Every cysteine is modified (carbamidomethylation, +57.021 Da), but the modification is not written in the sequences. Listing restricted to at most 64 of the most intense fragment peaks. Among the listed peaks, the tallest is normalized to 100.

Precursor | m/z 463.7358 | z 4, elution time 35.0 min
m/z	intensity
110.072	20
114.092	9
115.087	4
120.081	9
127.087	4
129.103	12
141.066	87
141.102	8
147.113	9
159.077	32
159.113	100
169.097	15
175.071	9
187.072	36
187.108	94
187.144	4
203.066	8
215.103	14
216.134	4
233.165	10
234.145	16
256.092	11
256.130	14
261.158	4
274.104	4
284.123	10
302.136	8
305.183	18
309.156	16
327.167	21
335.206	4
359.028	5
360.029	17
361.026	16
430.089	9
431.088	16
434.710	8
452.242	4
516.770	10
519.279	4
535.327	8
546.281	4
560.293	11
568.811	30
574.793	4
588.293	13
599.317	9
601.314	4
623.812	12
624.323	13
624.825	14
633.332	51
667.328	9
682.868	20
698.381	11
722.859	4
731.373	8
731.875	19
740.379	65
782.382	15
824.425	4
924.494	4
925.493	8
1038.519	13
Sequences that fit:
1) ADSVDVEVRVPENHASK, probability 99%
Mods: none
Formula: C77H126N24O29
Theoretical neutral mass: 1850.9123 Da
Mass error: +1.0 ppm
Intensity explained: 41%
Source protein: Nuclear receptor corepressor 1 (NCOR1, O75376)
Position in protein: 819-835
Protein's organism: Homo sapiens
Observed mass: 1850.914 Da
Stretches of unproven order: A1-D2, R9-V10, P11-H14
Fragment ions: 110.07 (imm H) | 129.10 (y1-18) | 147.11 (y1) | 159.08 (a2) | 187.07 (b2) | 216.13 (y2-18) | 234.15 (y2) | 256.09 (b3-18) | 274.10 (b3) | 284.12 (internal-DSV-18) | 302.14 (internal-DSV) | 305.18 (y3) | 519.28 (y9^2) | 560.29 (y10-17^2) | 568.81 (y10^2) | 624.32 (y11-18^2) | 624.83 (y11-17^2) | 633.33 (y11^2) | 682.87 (y12^2) | 731.37 (y13-18^2) | 731.88 (y13-17^2) | 740.38 (y13^2) | 782.38 (y7) | 824.43 (y15-18^2)

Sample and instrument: Sample organism: Homo sapiens. The protein sample was treated with trypsin for digestion. Fragmentation was carried out by HCD.